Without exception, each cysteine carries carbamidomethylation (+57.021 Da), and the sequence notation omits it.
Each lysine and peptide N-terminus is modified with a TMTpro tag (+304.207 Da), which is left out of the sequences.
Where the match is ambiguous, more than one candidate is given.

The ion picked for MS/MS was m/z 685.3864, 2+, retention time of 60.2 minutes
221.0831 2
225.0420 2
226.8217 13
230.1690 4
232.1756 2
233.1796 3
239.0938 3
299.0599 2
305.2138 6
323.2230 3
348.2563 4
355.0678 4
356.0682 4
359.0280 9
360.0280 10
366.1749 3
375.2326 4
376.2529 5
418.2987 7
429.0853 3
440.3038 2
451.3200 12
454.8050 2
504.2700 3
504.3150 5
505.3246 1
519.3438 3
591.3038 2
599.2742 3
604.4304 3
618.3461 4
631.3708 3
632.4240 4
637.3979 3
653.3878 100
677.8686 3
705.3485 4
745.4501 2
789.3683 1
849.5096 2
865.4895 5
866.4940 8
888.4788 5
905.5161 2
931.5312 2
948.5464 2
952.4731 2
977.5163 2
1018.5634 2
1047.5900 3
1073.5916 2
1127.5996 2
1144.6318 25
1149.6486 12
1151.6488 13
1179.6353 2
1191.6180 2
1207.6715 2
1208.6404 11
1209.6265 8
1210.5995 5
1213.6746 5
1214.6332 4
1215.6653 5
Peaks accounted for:
375.2326  y3
504.2700  y4
591.3038  y5
952.4731  y8
418.2987  b1
519.3438  b2
632.4240  b3
866.4940  b5
888.4788  y8-CH4SO
931.5312  b6-CH4SO
977.5163  b6-H2O
1018.5634  b7-CH4SO
604.4304  a3
653.3878  p-CH4SO++
305.2138  whole tag
What it could be:
1) LTLM[Oxidation]SESLR: 90%
PTMs: oxidation on M4
Theoretical neutral mass: 1368.7607 Da
Precursor mass error: -1.8 ppm
Explained intensity: 40%
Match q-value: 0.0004
Precursor neutral mass: 1368.758 Da

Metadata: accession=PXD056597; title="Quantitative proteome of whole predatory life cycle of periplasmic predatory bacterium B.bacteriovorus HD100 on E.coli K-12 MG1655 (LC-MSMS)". Sample from Bdellovibrio bacteriovorus HD100. The digest was prepared with trypsin. MS/MS acquired on Orbitrap Fusion Lumos.